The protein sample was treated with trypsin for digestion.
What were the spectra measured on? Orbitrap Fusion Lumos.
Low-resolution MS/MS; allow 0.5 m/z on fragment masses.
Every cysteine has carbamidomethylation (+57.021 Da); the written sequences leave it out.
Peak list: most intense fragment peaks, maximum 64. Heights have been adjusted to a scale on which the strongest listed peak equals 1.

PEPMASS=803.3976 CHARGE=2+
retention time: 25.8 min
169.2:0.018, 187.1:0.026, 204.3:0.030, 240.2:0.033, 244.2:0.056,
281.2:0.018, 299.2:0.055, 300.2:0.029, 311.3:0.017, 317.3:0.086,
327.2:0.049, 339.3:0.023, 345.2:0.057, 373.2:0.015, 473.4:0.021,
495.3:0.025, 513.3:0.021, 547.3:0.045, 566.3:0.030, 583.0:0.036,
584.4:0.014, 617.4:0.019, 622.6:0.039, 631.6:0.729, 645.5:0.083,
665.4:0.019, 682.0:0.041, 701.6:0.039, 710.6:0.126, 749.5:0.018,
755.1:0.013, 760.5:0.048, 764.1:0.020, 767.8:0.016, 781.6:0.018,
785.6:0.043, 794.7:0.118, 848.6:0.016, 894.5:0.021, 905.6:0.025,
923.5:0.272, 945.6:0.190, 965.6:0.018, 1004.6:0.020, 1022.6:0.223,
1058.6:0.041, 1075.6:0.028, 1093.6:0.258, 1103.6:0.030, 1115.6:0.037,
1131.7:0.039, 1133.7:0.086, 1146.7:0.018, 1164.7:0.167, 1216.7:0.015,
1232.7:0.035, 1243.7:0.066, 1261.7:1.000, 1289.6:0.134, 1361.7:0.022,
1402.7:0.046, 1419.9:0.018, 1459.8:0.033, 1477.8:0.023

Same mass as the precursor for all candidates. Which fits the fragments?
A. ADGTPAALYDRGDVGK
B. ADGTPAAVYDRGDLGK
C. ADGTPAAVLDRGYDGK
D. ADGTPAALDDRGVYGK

Select B (ADGTPAAVYDRGDLGK).

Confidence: 99%
Interpreted peaks:
b2-H2O 169.2
b2 187.1
y2 204.3
b3 244.2
y3-H2O 299.2
y3 317.3
b4-H2O 327.2
b4 345.2
b6-H2O 495.3
b6 513.3
y10++ 547.3
b7-H2O 566.3
y11++ 583.0
b7 584.4
y12++ 631.6
y6 645.5
b8-H2O 665.4
y13++ 682.0
y14++ 710.6
y7 760.5
prec-H2O++ 794.7
y8-H2O 905.6
y8 923.5
y9-H2O 1004.6
y9 1022.6
y10-H2O 1075.6
y10 1093.6
y11 1164.7
y12-H2O 1243.7
y12 1261.7
b13 1289.6
b15 1459.8